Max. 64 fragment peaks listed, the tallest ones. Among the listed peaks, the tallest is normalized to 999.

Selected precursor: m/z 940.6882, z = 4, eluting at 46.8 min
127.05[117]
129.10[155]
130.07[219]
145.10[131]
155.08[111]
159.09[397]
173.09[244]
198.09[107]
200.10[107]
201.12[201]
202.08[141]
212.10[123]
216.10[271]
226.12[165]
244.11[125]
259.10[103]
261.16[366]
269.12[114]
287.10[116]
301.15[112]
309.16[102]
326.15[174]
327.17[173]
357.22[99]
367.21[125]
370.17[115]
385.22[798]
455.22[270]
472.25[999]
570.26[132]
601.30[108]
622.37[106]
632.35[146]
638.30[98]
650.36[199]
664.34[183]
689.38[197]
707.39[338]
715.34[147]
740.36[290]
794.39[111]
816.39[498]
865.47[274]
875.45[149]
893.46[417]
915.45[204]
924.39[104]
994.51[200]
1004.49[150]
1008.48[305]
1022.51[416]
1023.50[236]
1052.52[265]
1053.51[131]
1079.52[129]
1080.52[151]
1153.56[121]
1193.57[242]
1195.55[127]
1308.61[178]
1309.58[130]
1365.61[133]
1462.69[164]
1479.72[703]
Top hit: EVRPPAGWEGNN[+0.9840]GNSGANTATAQPTQTHVTNEPNNK
Chance of being right: 35%
Other candidates: anything else [65%]
Peak annotations:
- y1-H2O+, 129.10
- internal-TA-CO, 145.10
- internal-TA-H2O, 155.08
- Imm-W, 159.09
- internal-TA, 173.09
- internal-NT-H2O, 198.09
- internal-AQ, 200.10
- a2+, 201.12
- internal-NS, 202.08
- internal-PN, 212.10
- internal-NT, 216.10
- internal-QP, 226.12
- internal-GW, 244.11
- internal-GNS, 259.10
- y2+, 261.16
- internal-GNN[+0.9840], 287.10
- y5++, 301.15
- internal-QPT-H2O, 309.16
- internal-PNN, 326.15
- internal-QPT, 327.17
- a3+, 357.22
- b3-H2O+, 367.21
- b3+, 385.22
- y4-NH3+, 455.22
- y4+, 472.25
- y5+, 601.30
- a6+, 622.37
- b6-H2O+, 632.35
- internal-PPAGWE, 638.30
- b6+, 650.36
- internal-PTQTHV, 664.34
- b7-H2O+, 689.38
- b7+, 707.39
- y6+, 715.34
- y13++, 740.36
- y7+, 816.39
- a8+, 865.47
- b8-H2O+, 875.45
- b8+, 893.46
- y8+, 915.45
- a9+, 994.51
- b9-H2O+, 1004.49
- b9+, 1022.51
- y9+, 1052.52
- b10+, 1079.52
- b10+ iso1, 1080.52
- y10+, 1153.56
- b11+, 1193.57
- b12+, 1308.61
- b13+, 1365.61
- y13-NH3+, 1462.69
- y13+, 1479.72

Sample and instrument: Species listed for the study: Candida albicans and Proteus mirabilis HI4320. Conditions of this sample: strain: HI4320; medium: KBM cell culture medium; treatment: none (unconditioned medium); time: 5 h. Cleaved with trypsin. These spectra were measured on Q Exactive HF.